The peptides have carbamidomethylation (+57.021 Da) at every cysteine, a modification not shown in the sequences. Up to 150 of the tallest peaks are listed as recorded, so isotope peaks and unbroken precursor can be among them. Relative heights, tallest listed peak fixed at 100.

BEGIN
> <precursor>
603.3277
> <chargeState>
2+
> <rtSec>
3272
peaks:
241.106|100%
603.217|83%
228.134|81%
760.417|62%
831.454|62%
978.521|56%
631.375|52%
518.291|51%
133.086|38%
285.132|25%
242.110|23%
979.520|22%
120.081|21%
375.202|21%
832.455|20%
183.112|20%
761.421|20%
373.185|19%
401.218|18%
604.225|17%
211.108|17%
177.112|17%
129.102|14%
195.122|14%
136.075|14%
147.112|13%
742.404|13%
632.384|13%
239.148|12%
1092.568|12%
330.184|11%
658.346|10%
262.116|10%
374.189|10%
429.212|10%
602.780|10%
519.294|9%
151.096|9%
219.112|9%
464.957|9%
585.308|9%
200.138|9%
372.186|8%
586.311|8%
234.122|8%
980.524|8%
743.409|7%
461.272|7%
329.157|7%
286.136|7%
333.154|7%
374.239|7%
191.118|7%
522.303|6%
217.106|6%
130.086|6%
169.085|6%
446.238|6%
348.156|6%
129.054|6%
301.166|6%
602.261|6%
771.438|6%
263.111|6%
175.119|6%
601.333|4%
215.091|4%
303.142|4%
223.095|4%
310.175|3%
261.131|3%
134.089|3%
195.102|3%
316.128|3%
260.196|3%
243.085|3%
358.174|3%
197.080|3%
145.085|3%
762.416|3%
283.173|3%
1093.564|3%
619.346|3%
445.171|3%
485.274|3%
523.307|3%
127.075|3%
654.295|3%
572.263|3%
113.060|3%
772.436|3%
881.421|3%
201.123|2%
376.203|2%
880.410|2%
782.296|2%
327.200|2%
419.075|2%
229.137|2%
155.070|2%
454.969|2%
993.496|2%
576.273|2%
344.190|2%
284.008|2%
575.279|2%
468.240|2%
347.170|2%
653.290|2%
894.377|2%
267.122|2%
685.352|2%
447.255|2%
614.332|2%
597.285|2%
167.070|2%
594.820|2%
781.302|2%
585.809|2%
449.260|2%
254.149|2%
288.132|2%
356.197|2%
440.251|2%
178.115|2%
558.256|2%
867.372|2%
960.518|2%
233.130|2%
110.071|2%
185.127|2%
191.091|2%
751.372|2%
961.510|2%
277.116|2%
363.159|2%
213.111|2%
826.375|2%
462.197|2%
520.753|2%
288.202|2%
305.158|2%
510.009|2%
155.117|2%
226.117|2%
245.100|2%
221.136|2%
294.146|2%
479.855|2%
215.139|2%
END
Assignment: LNFAEIGSNIK
Probability: 0.99
Competing matches: none in contention
PTMs: none; Elemental formula: C54H88N14O17; Monoisotopic mass: 1204.6452 Da; Precursor error: -3.6 ppm; Bond coverage: 10 of 10; Source protein: Vacuolar protein sorting-associated protein 45 (VPS45, Q9NRW7); Order taken from the database: none
Annotation: 120.081 is imm(F), 129.102 is y1-H2O, 130.086 is y1-NH3, 147.112 is y1, 191.118 is FA-CO internal, 200.138 is a2, 211.108 is b2-NH3, 219.112 is FA internal, 228.134 is b2, 229.137 is b2 iso1, 234.122 is NF-CO internal, 260.196 is y2, 262.116 is NF internal, 333.154 is NFA internal, 348.156 is FAE internal, 358.174 is b3-NH3, 372.186 is IGSN internal, 374.239 is y3, 375.202 is b3, 376.203 is b3 iso1, 429.212 is b4-NH3, 446.238 is b4, 461.272 is y4, 462.197 is NFAE internal, 518.291 is y5, 519.294 is y5 iso1, 558.256 is b5-NH3, 575.279 is b5, 594.820 is parent-NH3^2, 631.375 is y6, 632.384 is y6 iso1, 742.404 is y7-H2O, 743.409 is y7-H2O iso1, 760.417 is y7, 761.421 is y7 iso1, 831.454 is y8, 832.455 is y8 iso1, 960.518 is y9-H2O, 978.521 is y9, 979.520 is y9 iso1, 980.524 is y9 iso2, 1092.568 is y10, 1093.564 is y10 iso1

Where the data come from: Material from Homo sapiens was analysed. Ions fragmented via HCD.